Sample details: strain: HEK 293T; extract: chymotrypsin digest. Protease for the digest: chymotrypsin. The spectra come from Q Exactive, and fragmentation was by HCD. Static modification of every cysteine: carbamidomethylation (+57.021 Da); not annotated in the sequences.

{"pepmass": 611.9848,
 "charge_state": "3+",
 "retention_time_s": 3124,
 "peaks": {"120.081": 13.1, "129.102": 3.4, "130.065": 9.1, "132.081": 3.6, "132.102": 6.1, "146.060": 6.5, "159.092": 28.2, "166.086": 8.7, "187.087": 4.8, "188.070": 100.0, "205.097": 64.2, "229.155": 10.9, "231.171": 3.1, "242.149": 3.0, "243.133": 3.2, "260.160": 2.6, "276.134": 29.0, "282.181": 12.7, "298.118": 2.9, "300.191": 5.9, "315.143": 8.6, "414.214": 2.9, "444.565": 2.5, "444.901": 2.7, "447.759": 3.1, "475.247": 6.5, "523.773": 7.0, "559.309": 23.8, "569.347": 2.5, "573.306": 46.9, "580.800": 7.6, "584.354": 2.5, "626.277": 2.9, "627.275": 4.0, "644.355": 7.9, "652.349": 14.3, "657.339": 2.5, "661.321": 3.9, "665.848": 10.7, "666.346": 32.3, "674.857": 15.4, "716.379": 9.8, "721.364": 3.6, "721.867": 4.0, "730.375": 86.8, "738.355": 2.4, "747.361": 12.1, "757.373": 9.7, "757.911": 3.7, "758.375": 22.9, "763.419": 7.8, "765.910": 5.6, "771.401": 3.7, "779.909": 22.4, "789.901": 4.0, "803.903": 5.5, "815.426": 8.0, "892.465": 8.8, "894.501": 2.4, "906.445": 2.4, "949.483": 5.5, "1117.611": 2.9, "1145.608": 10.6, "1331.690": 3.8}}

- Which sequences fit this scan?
  IADLRGHEGPVWQVAW
Reliability: almost certain, 99%

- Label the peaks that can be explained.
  {"immonium W": 159.092, "y1-H2O": 187.087, "y1": 205.097, "y2": 276.134, "WQ internal": 315.143, "VWQ internal": 414.214, "b9^2+": 475.247, "b10^2+": 523.773, "b11^2+": 573.306, "b12-H2O^2+": 657.339, "b12^2+": 666.346, "b13-H2O^2+": 721.364, "b13-NH3^2+": 721.867, "b13^2+": 730.375, "b7": 763.419, "b14-NH3^2+": 771.401, "b14^2+": 779.909, "b15^2+": 815.426, "b8": 892.465, "b9": 949.483, "a11": 1117.611, "b11": 1145.608, "b12": 1331.690}

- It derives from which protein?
  Protein SEC13 homolog (SEC13, P55735), residues 50 to 65.

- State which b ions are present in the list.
  b7, b8, b9, b10, b11, b12, b13, b14 and b15.

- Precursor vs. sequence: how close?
  Using the theoretical m/z of 611.9847, one obtains an error of +0.2 ppm.